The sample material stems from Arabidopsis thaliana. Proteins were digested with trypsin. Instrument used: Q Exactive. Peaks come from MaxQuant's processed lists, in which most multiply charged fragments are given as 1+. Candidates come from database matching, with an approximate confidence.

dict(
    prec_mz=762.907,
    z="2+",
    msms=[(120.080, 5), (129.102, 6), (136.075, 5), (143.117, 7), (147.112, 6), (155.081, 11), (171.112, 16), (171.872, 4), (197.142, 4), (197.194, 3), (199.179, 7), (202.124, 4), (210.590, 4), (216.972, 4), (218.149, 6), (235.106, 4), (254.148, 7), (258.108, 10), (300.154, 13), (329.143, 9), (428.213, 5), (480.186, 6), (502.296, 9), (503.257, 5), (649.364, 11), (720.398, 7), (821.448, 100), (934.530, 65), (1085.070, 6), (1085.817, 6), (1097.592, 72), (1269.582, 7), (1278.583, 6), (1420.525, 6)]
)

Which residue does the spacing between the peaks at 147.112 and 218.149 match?
Spacing 71.037 -> alanine (A), residue mass 71.037.

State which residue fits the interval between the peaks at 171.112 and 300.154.
The residue matching the gap of 129.042 is glutamate (E), residue mass 129.043.

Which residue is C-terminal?
It is lysine (K).

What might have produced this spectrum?
VAEQYITAFGNIAK
Confidence in the match: 99%

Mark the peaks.
147.11	y1
218.15	y2
502.30	y5
649.36	y6
720.40	y7
821.45	y8
934.53	y9
1097.59	y10
171.11	b2
300.15	b3
428.21	b4
129.10	y1-H2O
143.12	a2
258.11	int. EQ
329.14	int. AEQ
120.08	Imm-F
136.08	Imm-Y

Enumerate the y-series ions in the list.
y1, y2, y5, y6, y7, y8, y9 and y10.